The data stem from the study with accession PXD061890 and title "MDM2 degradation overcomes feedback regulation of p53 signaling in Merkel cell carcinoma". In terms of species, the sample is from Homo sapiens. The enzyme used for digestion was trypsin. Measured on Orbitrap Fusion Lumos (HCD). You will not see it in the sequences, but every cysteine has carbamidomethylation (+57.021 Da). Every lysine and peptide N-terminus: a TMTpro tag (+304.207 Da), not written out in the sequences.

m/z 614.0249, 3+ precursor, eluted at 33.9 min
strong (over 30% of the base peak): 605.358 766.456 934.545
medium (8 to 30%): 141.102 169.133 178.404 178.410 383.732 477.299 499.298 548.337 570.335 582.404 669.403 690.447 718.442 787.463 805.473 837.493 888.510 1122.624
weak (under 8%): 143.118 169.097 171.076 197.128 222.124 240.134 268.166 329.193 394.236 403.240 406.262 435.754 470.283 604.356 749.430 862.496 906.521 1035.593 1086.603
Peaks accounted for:
* 141.102 = int. PA-CO
* 169.097 = int. PA
* 169.133 = int. PV-CO
* 197.128 = int. PV
* 268.166 = int. APV
* 329.193 = y3
* 383.732 = y8^2
* 406.262 = b1
* 477.299 = b2
* 499.298 = y5
* 548.337 = b3
* 570.335 = y6
* 605.358 = b4
* 669.403 = y7
* 690.447 = a5
* 718.442 = b5
* 749.430 = y8-NH3
* 766.456 = y8
* 787.463 = b6-H2O
* 805.473 = b6
* 837.493 = y9
* 888.510 = b7-H2O
* 906.521 = b7
* 934.545 = y10
* 1035.593 = y11
* 1122.624 = y12
Interpretation: TAAGISTPAPVAGLGPR (prob. 99%)
Modifications: only the fixed ones
Molecular formula: C75[13C]7H139N21[15N]2O24
Precursor mass error: -0.6 ppm
Matched intensity: 85%
Bond coverage: 13 of 16
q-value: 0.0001
Protein: Protein FAM8A1 (FAM8A1, Q9UBU6)
Protein positions: 189-205
Measured neutral mass: 1839.053 Da